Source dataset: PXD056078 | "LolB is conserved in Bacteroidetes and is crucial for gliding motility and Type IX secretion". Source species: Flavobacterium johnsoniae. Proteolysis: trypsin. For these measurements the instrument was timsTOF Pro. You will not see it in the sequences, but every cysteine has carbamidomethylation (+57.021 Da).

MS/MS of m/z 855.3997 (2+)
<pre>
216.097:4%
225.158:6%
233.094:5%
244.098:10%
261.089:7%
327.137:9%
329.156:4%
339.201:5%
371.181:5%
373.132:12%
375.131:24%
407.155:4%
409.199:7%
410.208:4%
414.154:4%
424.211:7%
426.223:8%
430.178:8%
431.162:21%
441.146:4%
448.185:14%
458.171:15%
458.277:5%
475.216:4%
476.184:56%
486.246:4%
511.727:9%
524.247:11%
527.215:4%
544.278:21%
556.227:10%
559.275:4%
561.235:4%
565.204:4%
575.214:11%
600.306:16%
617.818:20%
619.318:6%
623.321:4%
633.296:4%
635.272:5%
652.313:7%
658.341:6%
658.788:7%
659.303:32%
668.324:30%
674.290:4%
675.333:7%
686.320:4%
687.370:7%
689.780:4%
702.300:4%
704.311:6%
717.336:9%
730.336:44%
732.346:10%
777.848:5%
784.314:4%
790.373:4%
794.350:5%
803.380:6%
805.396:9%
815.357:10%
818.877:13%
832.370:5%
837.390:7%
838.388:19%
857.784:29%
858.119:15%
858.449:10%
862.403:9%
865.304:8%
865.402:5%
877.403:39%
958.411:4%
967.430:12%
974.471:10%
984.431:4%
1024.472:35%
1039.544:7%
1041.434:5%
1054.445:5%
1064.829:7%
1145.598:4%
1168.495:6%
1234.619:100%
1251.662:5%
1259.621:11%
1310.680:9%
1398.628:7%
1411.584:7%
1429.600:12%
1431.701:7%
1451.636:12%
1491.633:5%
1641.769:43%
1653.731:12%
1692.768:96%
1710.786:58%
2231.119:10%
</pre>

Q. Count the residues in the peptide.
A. The peptide has 15 residues.

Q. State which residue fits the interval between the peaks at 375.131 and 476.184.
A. Between the peaks lies a gap of 101.053, matching threonine (T), for which the residue mass is 101.048.

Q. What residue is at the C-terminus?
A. K, that is, lysine.

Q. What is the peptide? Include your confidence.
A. MENTPIFFADGENPK (almost certain)

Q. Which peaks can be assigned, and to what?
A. 233.094 [a_2], 261.089 [b_2], 375.131 [b_3], 448.185 [a_4], 458.171 [b_4-H2O], 476.184 [b_4], 544.278 [y_5], 617.818 [y_11(2+)], 659.303 [y_6], 668.324 [y_12(2+)], 686.320 [b_6], 730.336 [y_7], 877.403 [y_8], 1024.472 [y_9], 1234.619 [y_11], 1431.701 [y_13-H2O]

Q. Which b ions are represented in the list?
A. b2, b3, b4 and b6.